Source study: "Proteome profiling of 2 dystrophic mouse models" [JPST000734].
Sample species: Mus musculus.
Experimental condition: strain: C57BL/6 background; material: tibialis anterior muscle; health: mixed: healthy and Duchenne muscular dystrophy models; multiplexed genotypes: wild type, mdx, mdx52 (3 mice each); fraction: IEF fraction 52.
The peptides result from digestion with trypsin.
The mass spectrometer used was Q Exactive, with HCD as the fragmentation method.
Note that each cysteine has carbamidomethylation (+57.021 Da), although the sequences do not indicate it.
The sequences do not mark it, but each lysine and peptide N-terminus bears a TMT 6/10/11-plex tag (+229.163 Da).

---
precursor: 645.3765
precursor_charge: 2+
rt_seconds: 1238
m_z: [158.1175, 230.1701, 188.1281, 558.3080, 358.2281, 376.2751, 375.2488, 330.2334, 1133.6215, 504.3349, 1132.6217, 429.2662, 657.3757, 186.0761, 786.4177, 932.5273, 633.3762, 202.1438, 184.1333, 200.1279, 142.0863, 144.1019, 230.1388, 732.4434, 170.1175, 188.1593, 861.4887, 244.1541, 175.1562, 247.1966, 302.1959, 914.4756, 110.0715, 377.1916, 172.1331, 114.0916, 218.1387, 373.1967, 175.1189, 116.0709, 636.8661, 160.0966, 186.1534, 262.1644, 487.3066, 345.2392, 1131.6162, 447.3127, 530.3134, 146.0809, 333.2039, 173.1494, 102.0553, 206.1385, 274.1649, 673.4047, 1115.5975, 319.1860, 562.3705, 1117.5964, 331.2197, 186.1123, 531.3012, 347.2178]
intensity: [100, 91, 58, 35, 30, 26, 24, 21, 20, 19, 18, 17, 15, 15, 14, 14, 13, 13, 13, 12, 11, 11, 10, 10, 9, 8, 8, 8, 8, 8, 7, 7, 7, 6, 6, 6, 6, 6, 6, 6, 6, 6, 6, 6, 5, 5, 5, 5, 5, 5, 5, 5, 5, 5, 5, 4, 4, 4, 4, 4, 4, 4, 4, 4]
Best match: QAEVEQK, 0.99
Mods: only the fixed ones; Formula: C50[13C]8H98N12[15N]2O18; Monoisotopic mass: 1288.7393 Da; Mass error: -0.6 ppm; From protein: Catechol O-methyltransferase domain-containing protein 1 (Comtd1, Q8BIG7); Position in protein: 149-155; Organism: Mus musculus
Fragment matches:
- 102.06: imm. E
- 230.17: intact tag
- 330.23: a1
- 358.23: b1
- 376.28: y1
- 429.27: b2
- 487.31: y2-NH3
- 504.33: y2
- 530.31: a3
- 558.31: b3
- 633.38: y3
- 636.87: precursor-NH3^2+
- 657.38: b4
- 732.44: y4
- 786.42: b5
- 861.49: y5
- 914.48: b6
- 932.53: y6